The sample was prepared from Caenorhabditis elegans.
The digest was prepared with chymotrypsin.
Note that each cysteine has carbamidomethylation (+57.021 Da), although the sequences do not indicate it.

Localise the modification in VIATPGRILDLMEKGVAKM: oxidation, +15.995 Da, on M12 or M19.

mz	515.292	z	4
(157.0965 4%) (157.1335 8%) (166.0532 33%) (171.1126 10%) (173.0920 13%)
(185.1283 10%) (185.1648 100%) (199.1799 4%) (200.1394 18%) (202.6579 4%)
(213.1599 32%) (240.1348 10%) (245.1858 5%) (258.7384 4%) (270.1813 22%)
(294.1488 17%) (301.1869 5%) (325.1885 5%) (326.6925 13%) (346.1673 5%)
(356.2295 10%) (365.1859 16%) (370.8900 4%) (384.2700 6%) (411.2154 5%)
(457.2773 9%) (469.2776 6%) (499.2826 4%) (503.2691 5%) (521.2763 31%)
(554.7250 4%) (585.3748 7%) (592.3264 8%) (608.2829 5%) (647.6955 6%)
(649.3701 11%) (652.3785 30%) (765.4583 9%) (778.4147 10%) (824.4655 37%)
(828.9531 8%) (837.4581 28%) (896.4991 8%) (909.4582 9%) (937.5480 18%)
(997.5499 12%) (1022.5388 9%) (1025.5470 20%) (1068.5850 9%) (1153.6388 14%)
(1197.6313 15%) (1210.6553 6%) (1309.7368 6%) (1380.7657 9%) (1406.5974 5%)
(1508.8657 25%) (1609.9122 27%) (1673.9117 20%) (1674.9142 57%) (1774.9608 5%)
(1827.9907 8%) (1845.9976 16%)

Supporting ion data: y(1) at 166.0532, y(2) at 294.1488 and y(5) at 521.2763. Fit: M19, not M12. VIATPGRILDLMEKGVAKM[Oxidation], modified at M19.

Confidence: very strong
Matched peaks: 166.0532 y(1), 294.1488 y(2), 365.1859 y(3), 521.2763 y(5), 649.3701 y(6), 325.1885 y(6)²⁺, 778.4147 y(7), 909.4582 y(8), 1022.5388 y(9), 1673.9117 y(15), 837.4581 y(15)²⁺, 1774.9608 y(16), 592.3264 y(16)³⁺, 1845.9976 y(17), 213.1599 b(2), 301.1869 y(3)-CH4SO, 457.2773 y(5)-CH4SO, 585.3748 y(6)-CH4SO, 1609.9122 y(15)-CH4SO, 828.9531 y(15)-NH3²⁺, 1827.9907 y(17)-H2O, 185.1648 a(2), 157.0965 internal GV, 157.1335 internal IA-CO, 171.1126 internal VA, 173.0920 internal AT, 185.1283 internal IA, 200.1394 internal AK, 356.2295 internal KGVA, 652.3785 internal PGRILD